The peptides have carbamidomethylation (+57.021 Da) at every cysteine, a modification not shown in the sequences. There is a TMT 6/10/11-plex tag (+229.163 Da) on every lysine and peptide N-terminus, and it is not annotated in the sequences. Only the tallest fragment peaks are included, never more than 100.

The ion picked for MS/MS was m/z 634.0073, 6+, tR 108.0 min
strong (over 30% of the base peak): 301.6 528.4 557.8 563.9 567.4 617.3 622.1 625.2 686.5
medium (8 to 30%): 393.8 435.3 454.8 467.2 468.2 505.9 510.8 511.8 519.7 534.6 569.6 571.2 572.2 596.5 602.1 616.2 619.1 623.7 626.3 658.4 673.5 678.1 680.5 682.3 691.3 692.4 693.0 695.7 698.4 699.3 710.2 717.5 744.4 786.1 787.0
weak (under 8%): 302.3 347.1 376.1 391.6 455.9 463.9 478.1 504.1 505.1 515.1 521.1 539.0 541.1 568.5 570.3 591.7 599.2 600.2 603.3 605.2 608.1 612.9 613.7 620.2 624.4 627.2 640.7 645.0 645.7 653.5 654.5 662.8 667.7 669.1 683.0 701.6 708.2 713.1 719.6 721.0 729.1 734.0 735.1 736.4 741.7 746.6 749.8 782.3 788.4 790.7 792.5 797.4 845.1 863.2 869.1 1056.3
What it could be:
#1 ILDPNSGEPAPVLSSPTPTDLSTFLSFPSPEK	90%
Molecular formula: C167[13C]8H274N36[15N]2O55
Theoretical neutral mass: 3798.0021 Da
Precursor mass error: -0.5 ppm
Bond coverage: 6 of 31
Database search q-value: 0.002
Protein match: Ran GTPase-activating protein 1 (Rangap1, P46061)
Position in protein: 416-447
Organism: Mus musculus
Observed mass: 3798.000 Da
Order not shown by the fragments: I1-D3, P4-E8, P9-F24, S26-F27, P28-S29, P30-K32
Fragment matches: y3^2 = 301.6 | y5^2 = 393.8 | y7^2 = 510.8 | y8^2 = 567.4 | b3 = 571.2 | b8^2 = 528.4 | b3 M+1 = 572.2

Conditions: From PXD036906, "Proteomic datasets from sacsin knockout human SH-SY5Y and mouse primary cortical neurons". The origin of the sample is Mus musculus. Proteolytic enzyme: trypsin. Fragmentation: CID. Fragments were measured at unit resolution, so match them within 0.5 m/z.